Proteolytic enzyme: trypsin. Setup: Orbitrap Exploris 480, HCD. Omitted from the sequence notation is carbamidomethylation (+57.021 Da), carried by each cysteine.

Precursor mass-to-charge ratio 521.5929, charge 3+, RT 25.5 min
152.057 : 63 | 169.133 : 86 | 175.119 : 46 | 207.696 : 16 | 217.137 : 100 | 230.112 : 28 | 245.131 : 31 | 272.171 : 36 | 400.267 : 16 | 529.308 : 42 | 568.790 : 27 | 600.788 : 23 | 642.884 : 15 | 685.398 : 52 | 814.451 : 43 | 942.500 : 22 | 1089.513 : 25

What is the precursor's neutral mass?
Neutral mass = 3 × (m/z − 1.00728) = 1561.757 Da.

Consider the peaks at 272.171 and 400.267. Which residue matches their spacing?
Gap: 128.096 | Match: lysine (K) | Residue mass: 128.095

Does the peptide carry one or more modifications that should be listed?
Yes, the peptide carries oxidation on M5.

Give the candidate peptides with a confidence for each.
IMTQM(ox)QEGVEKPR
Est. probability: 95%
Alternatives: none

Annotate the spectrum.
175.119	y1
217.137	a2
230.112	int TQ
245.131	b2
272.171	y2
400.267	y3
529.308	y4
600.788	y10-NH3^2+
685.398	y6
942.500	y8

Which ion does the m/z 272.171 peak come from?
Assignment for m/z 272.171: y2, i.e. the last 2 residues (PR), charge 1+.

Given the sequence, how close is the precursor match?
Calc. m/z 521.5937, error -1.5 ppm.

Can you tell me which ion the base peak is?
m/z 217.137 is identified as a2, representing the first 2 residues (IM), charge 1+, minus CO.